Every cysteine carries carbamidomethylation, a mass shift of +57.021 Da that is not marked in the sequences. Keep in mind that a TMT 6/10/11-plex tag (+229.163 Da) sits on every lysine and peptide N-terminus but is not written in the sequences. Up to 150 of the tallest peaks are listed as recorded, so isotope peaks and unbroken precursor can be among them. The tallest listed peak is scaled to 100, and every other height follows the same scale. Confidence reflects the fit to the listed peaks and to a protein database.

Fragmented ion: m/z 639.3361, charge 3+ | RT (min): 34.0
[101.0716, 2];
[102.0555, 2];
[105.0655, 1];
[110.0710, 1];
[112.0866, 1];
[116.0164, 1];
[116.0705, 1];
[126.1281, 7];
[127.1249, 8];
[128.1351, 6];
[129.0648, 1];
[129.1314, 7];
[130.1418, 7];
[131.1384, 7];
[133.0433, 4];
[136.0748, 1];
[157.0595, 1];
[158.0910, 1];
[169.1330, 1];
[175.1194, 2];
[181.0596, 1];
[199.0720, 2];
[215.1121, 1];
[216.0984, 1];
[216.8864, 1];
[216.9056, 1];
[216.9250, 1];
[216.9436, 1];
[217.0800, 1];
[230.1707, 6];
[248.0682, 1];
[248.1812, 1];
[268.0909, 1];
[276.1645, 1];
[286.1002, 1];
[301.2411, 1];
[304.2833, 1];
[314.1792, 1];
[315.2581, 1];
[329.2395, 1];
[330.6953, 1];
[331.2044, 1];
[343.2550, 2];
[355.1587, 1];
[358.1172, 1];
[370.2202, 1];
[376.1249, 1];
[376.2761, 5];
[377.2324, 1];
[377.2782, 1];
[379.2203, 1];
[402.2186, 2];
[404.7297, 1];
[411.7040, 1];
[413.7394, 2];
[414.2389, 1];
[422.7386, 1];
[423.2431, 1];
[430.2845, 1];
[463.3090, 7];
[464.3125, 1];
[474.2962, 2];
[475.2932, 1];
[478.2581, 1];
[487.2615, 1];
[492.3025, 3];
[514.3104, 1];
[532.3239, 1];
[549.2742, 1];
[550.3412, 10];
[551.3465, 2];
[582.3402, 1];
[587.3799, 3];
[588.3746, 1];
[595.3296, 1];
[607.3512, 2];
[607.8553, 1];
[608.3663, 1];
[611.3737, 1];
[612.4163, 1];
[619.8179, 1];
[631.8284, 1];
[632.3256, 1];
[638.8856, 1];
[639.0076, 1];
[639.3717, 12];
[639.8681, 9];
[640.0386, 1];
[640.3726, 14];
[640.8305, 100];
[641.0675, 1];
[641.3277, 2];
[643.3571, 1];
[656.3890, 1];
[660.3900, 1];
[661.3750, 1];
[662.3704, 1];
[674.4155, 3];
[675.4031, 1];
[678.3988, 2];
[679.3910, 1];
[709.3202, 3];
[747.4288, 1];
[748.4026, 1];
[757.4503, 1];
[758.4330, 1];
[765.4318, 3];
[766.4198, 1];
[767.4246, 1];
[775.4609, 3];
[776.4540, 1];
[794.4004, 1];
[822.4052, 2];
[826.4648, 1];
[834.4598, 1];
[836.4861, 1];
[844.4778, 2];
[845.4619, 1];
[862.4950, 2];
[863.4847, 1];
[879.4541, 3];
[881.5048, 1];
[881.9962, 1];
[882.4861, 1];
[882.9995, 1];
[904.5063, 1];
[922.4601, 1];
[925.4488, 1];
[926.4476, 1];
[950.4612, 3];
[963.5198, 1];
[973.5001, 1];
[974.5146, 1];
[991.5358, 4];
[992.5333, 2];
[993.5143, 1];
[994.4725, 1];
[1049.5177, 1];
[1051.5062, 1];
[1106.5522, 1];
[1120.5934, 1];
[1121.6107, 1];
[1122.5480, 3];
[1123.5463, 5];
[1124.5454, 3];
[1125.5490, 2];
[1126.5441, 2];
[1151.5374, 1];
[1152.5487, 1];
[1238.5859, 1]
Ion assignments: 376.28 is y1 +K; 463.31 is y2 +S; 550.34 is y3 +S; 678.40 is y4 +Q; 765.43 is y5 +S; 343.26 is b1 +L; 474.30 is b2 +M; 587.38 is b3 +L; 674.42 is b4 +S; 775.46 is b5 +T; 862.50 is b6 +S; 991.54 is b7 +E; 660.39 is y4-H2O; 661.38 is y4-NH3; 330.70 is y4-H2O 2+; 747.43 is y5-H2O; 748.40 is y5-NH3; 757.45 is b5-H2O; 844.48 is b6-H2O; 315.26 is a1; 216.10 is SQ internal; 248.07 is CS internal; 101.07 is Imm-Q; 102.06 is Imm-E; 133.04 is Imm-C(cam); 230.17 is cleaved tag; 126.13 is reporter; 127.12 is reporter; 128.14 is reporter; 129.13 is reporter; 130.14 is reporter; 131.14 is reporter; 377.28 is y1 isotope; 464.31 is y2 isotope; 551.35 is y3 isotope; 992.53 is b7 isotope
Interpretation: LMLSTSECSQSSK, confident
Modifications: only the fixed ones
Elemental formula: C73[13C]8H140N18[15N]2O28S2
Explained intensity: 33%
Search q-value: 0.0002
Protein: TP53-binding protein 1 (Tp53bp1, F1M842)
Taxon: Rattus norvegicus

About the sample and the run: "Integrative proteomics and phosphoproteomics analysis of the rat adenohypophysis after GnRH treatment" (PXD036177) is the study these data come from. The biological source of the sample is Rattus norvegicus. The sample: material: adenohypophysis; multiplexed conditions: negative control and GnRH (gonadorelin) treated. For digestion, trypsin was used. Fragmentation was carried out by HCD, with Q Exactive HF as the instrument.